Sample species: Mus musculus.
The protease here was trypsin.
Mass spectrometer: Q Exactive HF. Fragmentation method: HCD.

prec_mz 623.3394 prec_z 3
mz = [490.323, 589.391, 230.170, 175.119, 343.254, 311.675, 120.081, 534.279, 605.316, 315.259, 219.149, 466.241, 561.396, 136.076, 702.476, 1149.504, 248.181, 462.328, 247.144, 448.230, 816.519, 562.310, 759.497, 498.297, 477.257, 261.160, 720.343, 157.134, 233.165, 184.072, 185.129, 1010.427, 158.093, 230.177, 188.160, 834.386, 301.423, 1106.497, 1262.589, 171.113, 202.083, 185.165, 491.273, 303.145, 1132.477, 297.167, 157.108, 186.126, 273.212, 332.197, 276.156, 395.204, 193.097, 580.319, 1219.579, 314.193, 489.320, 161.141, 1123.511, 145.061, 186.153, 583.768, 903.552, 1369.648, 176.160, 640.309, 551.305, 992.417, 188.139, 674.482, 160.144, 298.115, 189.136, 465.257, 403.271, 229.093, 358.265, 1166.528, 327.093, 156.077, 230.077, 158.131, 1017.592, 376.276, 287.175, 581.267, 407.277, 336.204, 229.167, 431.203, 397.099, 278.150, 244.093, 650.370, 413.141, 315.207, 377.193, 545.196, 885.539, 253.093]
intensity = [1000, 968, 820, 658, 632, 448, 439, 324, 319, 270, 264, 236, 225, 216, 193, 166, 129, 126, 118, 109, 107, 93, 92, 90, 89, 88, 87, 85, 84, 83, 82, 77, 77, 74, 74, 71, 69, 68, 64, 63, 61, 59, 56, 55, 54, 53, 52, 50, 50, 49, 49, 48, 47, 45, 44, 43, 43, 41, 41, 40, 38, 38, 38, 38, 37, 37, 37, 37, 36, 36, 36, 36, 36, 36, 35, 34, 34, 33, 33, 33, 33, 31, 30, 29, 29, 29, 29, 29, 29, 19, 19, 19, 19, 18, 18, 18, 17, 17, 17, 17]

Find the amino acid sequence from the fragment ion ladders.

Precursor record: m/z 623.3394 | charge 3+ | neutral mass 1866.996 Da.

Here is the y series, read from the C-terminus and starting from water plus a proton (19.018):
y1 175.119: +156.101 = R
y? 551.305: +376.186 = residues left unassigned
y? 1166.528: +615.223 = residues left unassigned
Step from the final y ion to the whole peptide (MH+): 701.48 = residues left unassigned

The b ions, taken from the N-terminus, build up from a proton (1.007):
b1 343.254: +342.247 = L/I with the terminal +229.16
b2 490.323: +147.069 = F
b3 589.391: +99.068 = V
b4 702.476: +113.085 = L/I
b5 759.497: +57.021 = G
b6 816.519: +57.022 = G
b7 903.552: +87.033 = S
b8 1017.592: +114.040 = N

Across the two ladders, b 1017.592 to the complement of y 551.305: 300.11 = a gap, perhaps H + Y, or N + W

These steps get as far as [TMT6plex]-LFVLGGSN[300.11 Da][376.186 Da]R, leaving the gaps open. Leu and Ile weigh the same, so both are written L.

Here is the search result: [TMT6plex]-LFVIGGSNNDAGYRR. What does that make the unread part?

300.11 Da is NDA, whose residues add up to 300.107.
376.186 Da is GYR, whose residues add up to 376.186.
Its calculated mass is 1866.990 Da, and the precursor gives 1866.996.

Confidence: 0.99
Peak identities: Imm-F (120.081), Imm-Y (136.076), internal GS (145.061), y1-H2O (157.108), y1-NH3 (158.093), internal IG (171.113), y1 (175.119), internal SN-H2O (184.072), internal SN (202.083), internal FV-CO (219.149), internal NN (229.093), internal ND (230.077), cleaved tag (230.170), internal DAG (244.093), internal FV (247.144), y4++ (276.156), y5++ (311.675), y2-NH3 (314.193), a1 (315.259), b1 (343.254), internal GYR (377.193), internal AGYR (448.230), a2 (462.328), y3-NH3 (477.257), b2 (490.323), y4-NH3 (534.279), y4 (551.305), a3 (561.396), y11++ (583.768), b3 (589.391), y5-NH3 (605.316), y12++ (640.309), a4 (674.482), b4 (702.476), y6-NH3 (720.343), b5 (759.497), b6 (816.519), y7-NH3 (834.386), b7-H2O (885.539), b7 (903.552), b8 (1017.592), y11-NH3 (1149.504), y11 (1166.528), y12-NH3 (1262.589)